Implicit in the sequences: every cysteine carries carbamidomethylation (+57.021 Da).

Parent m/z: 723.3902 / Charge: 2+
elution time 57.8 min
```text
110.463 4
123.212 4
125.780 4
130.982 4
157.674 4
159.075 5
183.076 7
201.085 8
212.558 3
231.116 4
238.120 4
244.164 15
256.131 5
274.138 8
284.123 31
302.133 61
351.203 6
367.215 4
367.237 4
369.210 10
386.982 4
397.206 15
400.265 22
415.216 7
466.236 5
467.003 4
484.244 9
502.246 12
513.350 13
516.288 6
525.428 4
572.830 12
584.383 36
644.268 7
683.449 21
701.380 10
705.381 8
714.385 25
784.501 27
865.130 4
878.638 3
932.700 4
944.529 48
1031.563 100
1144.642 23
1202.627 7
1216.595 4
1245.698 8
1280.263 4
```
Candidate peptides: {"(ac)-TGTLSCTVALRPK": "very strong"}
Molecular formula: C61H108N18O20S
Precursor mass error: -3.4 ppm
Explained intensity: 83%
Protein's organism: Homo sapiens
Peaks accounted for:
- internal-GT, 159.075
- b2-H2O, 183.076
- b2, 201.085
- y2, 244.164
- a3, 274.138
- b3-H2O, 284.123
- b3, 302.133
- b4-H2O, 397.206
- y3, 400.265
- b4, 415.216
- b5-H2O, 484.244
- b5, 502.246
- y4, 513.350
- y9++, 516.288
- y10++, 572.830
- y5, 584.383
- b6-H2O, 644.268
- y6, 683.449
- prec-H2O++, 714.385
- y7, 784.501
- y8, 944.529
- y9, 1031.563
- y10, 1144.642
- b11, 1202.627
- y11, 1245.698

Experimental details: Organism(s): Homo sapiens. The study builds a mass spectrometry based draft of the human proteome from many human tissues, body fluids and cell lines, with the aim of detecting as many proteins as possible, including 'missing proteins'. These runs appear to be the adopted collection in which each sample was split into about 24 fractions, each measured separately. Digestion was done with trypsin. Method used for fragmentation: HCD.